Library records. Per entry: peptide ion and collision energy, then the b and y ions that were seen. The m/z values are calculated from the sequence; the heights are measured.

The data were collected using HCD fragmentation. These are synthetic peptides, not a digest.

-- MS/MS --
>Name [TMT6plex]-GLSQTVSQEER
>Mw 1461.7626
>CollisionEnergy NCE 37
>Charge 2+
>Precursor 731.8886
m/z (Th)	height	annotation
175.119	97	y1
287.192	43	b1
304.162	100	y2
400.276	40	b2
433.204	7	y3
487.308	26	b3
561.263	8	y4
615.366	43	b4
648.295	24	y5
716.414	75	b5
747.363	16	y6
815.482	57	b6
848.411	23	y7
902.514	30	b7
976.469	14	y8
1030.573	20	b8
1063.501	44	y9
1159.616	36	b9
1176.585	16	y10
1288.658	29	b10

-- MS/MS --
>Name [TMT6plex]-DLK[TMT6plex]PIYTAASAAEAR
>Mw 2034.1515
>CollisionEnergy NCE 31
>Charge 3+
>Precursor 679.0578
m/z (Th)	height	annotation
175.119	33	y1
246.156	100	y2
345.197	33	b1
408.273	83	b3 2+
513.342	67	b5 2+
594.873	50	b6 2+
604.305	17	y6
645.397	33	b7 2+
675.342	17	y7
680.916	50	b8 2+
716.434	33	b9 2+
746.379	17	y8
759.950	33	b10 2+
795.469	17	b11 2+
830.987	17	b12 2+
845.988	17	y14 2+
847.427	33	y9
895.509	33	b13 2+
1010.490	17	y10
1220.627	17	y12

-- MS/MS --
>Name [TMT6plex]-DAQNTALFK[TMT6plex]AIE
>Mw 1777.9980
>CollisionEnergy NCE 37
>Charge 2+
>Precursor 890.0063
m/z (Th)	height	annotation
345.197	53	b1
416.234	28	b2
544.293	36	b3
658.336	33	b4
689.440	44	y4
724.419	100	b9 2+
759.383	35	b5
759.938	76	b10 2+
816.480	32	b11 2+
830.421	57	b6
836.508	34	y5
943.505	51	b7
949.592	19	y6
1020.629	16	y7
1090.573	29	b8
1121.677	11	y8
1235.720	11	y9
1363.778	9	y10
1434.815	9	y11
1447.831	1	b9

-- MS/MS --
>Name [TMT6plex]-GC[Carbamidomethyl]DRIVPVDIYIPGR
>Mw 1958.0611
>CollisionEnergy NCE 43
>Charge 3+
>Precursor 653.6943
m/z (Th)	height	annotation
175.119	33	y1
232.140	2	y2
287.192	4	b1
329.193	40	y3
359.679	35	b4 2+
416.221	5	b5 2+
442.277	9	y4
447.222	9	b2
465.755	8	b6 2+
466.764	1	y8 2+
514.281	4	b7 2+
562.249	22	b3
563.816	5	b8 2+
605.341	11	y5
621.329	100	b9 2+
677.871	10	b10 2+
699.417	5	y12 2+
718.425	31	y6
759.403	6	b11 2+
831.434	2	b5
833.452	8	y7
930.503	1	b6
932.520	4	y8
1029.573	15	y9
1128.641	2	y10
1241.651	6	b9

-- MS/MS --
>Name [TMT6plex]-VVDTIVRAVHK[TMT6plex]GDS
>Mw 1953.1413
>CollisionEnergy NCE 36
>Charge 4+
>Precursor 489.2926
m/z (Th)	height	annotation
106.050	4	y1
329.239	18	b1
386.711	9	y5 2+
399.902	1	y9 3+
428.307	15	b2
437.596	3	y10 3+
440.605	16	b10 3+
471.279	39	y11 3+
471.764	4	y7 2+
506.821	11	b7 2+
542.340	35	b8 2+
542.644	3	y13 3+
543.334	80	b3
549.815	7	y8 2+
559.691	11	b11 3+
578.698	5	b12 3+
591.874	100	b9 2+
599.349	38	y9 2+
617.040	7	b13 3+
635.356	24	y4
644.382	28	b4
655.891	12	y10 2+
660.404	3	b10 2+
706.415	8	y11 2+
757.466	4	b5
763.928	7	y12 2+
772.415	4	y5
813.462	6	y13 2+
942.521	1	y7

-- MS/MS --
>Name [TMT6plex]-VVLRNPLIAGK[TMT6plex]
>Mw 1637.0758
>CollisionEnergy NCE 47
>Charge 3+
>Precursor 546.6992
m/z (Th)	height	annotation
329.239	55	b1
349.250	48	b4 2+
376.276	23	y1
406.271	16	b5 2+
428.307	79	b2
433.297	59	y2
454.798	17	b6 2+
504.334	100	y3
511.340	17	b7 2+
541.391	44	b3
549.353	4	y8 2+
567.882	9	b8 2+
603.400	3	b9 2+
605.895	2	y9 2+
617.418	52	y4
697.492	5	b4
730.502	8	y5
811.535	4	b5
827.555	20	y6
941.598	4	y7
1021.672	5	b7

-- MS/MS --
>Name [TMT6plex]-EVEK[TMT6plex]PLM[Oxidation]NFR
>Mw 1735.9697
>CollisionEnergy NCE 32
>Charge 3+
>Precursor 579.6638
m/z (Th)	height	annotation
175.119	40	y1
322.187	8	y2
359.213	22	b1
436.230	5	y3
458.281	12	b2
472.794	100	b4 2+
521.321	10	b5 2+
575.834	15	y7 2+
577.863	80	b6 2+
587.324	27	b3
640.355	5	y8 2+
651.381	22	b7 2+
689.889	15	y9 2+
708.402	27	b8 2+
781.936	20	b9 2+
793.403	10	y6
944.582	2	b4

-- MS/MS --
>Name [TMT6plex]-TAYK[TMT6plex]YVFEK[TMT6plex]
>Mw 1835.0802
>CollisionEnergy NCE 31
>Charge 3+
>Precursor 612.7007
m/z (Th)	height	annotation
331.218	25	b1
376.276	45	y1
402.255	17	b2
461.792	44	b4 2+
505.318	33	y2
543.323	69	b5 2+
592.858	97	b6 2+
636.392	33	y6 2+
652.387	100	y3
666.392	32	b7 2+
717.924	42	y7 2+
730.913	63	b8 2+
751.455	44	y4
753.442	71	y8 2+
914.518	31	y5

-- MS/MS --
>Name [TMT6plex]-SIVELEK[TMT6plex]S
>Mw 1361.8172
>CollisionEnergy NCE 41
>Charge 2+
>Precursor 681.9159
m/z (Th)	height	annotation
106.050	4	y1
317.202	83	b1
430.286	71	b2
463.308	41	y2
529.355	51	b3
592.350	37	y3
629.395	13	b7 2+
658.397	100	b4
705.434	39	y4
771.481	41	b5
834.477	33	y5
900.524	39	b6
933.545	30	y6
1046.630	15	y7

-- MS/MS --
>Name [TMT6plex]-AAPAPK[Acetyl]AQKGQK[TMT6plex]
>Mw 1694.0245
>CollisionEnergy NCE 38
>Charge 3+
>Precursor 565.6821
m/z (Th)	height	annotation
301.207	5	b1
345.229	9	y4 2+
372.244	9	b2
376.276	40	y1
404.250	8	b6 2+
444.777	5	y6 2+
504.334	16	y2
540.334	38	b4
561.356	100	y3
578.356	12	y8 2+
613.875	5	y9 2+
689.451	27	y4
807.493	7	b6
817.509	8	y5
878.530	5	b7
888.546	8	y6
1006.588	5	b8
1226.742	4	y9